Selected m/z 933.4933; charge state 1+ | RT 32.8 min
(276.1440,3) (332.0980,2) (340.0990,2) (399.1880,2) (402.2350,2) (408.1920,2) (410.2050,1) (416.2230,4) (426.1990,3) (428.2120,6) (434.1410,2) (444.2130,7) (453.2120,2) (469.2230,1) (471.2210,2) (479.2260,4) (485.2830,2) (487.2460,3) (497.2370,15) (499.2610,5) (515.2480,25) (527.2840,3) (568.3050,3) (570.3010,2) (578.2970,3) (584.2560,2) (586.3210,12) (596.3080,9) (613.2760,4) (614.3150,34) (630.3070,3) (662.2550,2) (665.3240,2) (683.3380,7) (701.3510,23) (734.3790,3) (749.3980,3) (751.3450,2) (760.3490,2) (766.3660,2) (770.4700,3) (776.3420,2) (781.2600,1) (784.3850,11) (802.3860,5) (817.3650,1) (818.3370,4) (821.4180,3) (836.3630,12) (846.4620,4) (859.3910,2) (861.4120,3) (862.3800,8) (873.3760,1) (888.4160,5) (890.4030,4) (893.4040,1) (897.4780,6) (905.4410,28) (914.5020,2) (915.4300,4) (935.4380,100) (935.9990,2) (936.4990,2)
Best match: SPTGTAVSTL
P(correct): 0.99
Modified residues: none; Formula: C39H68N10O16; Error: +4.9 ppm; Matched intensity: 39%; Backbone bonds with an ion: 7 of 9; Protein match: Protein ELYS (AHCTF1, Q8WYP5); Taxon: Homo sapiens; Measured neutral mass: 932.486 Da
Assignments:
426.1990 → b(5)-H2O
428.2120 → internal-PTGTA
444.2130 → b(5)
487.2460 → a(6)
497.2370 → b(6)-H2O
515.2480 → b(6)
527.2840 → internal-PTGTAV
586.3210 → a(7)
596.3080 → b(7)-H2O
614.3150 → b(7)
683.3380 → b(8)-H2O
701.3510 → b(8)
749.3980 → y(8)
784.3850 → b(9)-H2O
802.3860 → b(9)
846.4620 → y(9)

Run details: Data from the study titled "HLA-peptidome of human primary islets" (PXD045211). Biological source: Homo sapiens. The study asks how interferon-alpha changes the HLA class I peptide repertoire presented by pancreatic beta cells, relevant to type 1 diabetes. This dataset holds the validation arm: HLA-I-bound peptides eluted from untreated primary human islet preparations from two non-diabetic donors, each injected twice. Conditions of this sample: material: pancreatic islets; clinical group: non-diabetic donor; treatment: none (untreated); extract: HLA class I-bound peptides (W6/32 immunoprecipitation). Peptides analyzed as is, no protease digest. The instrument was timsTOF SCP.